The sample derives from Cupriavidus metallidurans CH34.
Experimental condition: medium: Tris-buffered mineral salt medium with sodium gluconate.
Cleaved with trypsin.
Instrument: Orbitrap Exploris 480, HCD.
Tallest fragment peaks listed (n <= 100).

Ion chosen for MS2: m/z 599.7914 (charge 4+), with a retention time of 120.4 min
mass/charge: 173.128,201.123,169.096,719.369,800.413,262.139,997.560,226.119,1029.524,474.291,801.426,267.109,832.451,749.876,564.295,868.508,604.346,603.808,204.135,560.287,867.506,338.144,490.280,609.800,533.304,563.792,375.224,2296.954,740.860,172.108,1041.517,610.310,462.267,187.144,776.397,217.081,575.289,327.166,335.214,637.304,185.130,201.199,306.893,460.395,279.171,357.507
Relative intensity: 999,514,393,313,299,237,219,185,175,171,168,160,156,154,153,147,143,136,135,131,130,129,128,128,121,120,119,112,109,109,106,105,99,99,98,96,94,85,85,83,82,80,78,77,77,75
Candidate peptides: {"EHALADFYERFEDDALVIDK": "strong"}
PTMs: none; Chemical formula: C108H158N26O36; Monoisotopic mass: 2395.1332 Da; Matched intensity: 14%; Backbone bonds with an ion: 7 of 19; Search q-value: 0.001; Source protein: Aminopeptidase N (pepN, Q1LQ14); Position in protein: 748-767; Taxon: Cupriavidus metallidurans; Observed mass: 2395.136 Da
Labelled peaks: y2 (262.139); y3 (375.224); y4 (474.291); b2 (267.109); b3 (338.144); b4^2 (226.119); b6 (637.304)